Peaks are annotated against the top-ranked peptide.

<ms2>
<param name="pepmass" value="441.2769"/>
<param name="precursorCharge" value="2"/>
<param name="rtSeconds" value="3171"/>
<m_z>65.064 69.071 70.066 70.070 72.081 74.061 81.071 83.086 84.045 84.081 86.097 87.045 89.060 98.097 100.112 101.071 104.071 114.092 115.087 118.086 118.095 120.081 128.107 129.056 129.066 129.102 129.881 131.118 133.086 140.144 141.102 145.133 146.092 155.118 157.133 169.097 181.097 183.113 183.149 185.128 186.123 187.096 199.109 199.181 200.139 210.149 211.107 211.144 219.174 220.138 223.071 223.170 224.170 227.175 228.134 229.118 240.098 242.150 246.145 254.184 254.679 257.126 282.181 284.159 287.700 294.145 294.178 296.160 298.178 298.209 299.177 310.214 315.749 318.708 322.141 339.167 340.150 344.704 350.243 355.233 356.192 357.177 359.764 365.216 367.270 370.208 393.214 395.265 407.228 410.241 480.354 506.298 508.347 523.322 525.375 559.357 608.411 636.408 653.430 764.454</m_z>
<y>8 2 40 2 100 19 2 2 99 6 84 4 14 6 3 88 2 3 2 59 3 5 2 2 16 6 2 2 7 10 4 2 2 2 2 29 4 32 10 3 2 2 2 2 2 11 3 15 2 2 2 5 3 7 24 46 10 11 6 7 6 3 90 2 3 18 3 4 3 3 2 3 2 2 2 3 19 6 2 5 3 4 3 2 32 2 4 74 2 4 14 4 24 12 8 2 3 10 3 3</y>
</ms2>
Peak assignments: y1+ +V (118.09) | y2+ +Q (246.15) | b2+ +LP (211.14) | b3+ +A (282.18) | b4+ +I (395.27) | b5+ +L (508.35) | b6+ +Q (636.41) | y2-H2O+ (228.13) | y2-NH3+ (229.12) | y3-H2O+ (356.19) | y3-NH3+ (357.18) | a2+ (183.15) | a3+ (254.18) | a4+ (367.27) | a5+ (480.35) | a6+ (608.41) | int(PA-CO) (141.10) | int(AI-CO) (157.13) | int(PA) (169.10) | int(AI) (185.13) | int(IL-CO) (199.18) | int(IL) (227.18) | int(LQ) (242.15) | int(QQ) (257.13) | int(ILQ) (355.23) | int(LQQ) (370.21) | int(PAILQ) (523.32) | imm. P (70.07) | imm. V (72.08) | imm. Q-NH3 (84.05) | imm. L/I (86.10) | imm. Q (101.07)
Top candidate: LPAILQQV, 99%
Modifications: none | Chemical formula: C41H72N10O11 | Theoretical neutral mass: 880.5382 Da | Mass error: +1.2 ppm | Explained intensity: 73% | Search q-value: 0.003 | Protein's organism: Homo sapiens | Precursor neutral mass: 880.539 Da | Order taken from the database: L1-P2

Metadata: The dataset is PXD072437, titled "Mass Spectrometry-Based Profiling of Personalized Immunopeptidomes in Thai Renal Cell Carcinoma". Origin (species): Homo sapiens. No digest: the peptides were measured without adding a protease. The mass spectrometer used for acquisition was Q Exactive HF.